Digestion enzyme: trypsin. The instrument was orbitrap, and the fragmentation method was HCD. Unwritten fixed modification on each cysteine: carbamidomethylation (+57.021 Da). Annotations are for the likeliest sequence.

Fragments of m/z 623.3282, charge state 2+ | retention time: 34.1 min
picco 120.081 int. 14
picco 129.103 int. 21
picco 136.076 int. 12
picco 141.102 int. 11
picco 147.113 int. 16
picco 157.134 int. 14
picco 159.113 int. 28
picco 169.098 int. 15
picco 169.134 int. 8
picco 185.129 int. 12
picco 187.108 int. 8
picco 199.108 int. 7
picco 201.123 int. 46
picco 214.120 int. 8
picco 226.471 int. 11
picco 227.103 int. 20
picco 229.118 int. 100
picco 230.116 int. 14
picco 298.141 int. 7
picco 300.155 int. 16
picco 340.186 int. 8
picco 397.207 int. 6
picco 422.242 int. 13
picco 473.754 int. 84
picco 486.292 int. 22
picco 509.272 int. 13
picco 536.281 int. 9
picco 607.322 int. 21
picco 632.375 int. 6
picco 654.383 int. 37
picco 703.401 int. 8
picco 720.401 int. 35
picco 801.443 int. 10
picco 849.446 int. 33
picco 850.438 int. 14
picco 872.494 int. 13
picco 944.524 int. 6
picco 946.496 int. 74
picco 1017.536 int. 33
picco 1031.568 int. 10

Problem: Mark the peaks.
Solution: y1 at 147.113 | y4 at 422.242 | y5 at 536.281 | y6 at 607.322 | y7 at 720.401 | y8 at 849.446 | y9 at 946.496 | y9(2+) at 473.754 | y10 at 1017.536 | y10(2+) at 509.272 | b2 at 229.118 | b3 at 300.155 | b4 at 397.207 | y1-H2O at 129.103 | a2 at 201.123 | int(AP-CO) at 141.102 | int(LA-CO) at 157.134 | int(AP) at 169.098 | int(LA) at 185.129 | int(PE-CO) at 199.108 | int(PE) at 227.103 | int(EAP) at 298.141 | int(PEL) at 340.186 | immonium F at 120.081

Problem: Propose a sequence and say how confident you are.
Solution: VEAPELANFGAK
Chance of being right: 0.99
Competing matches: -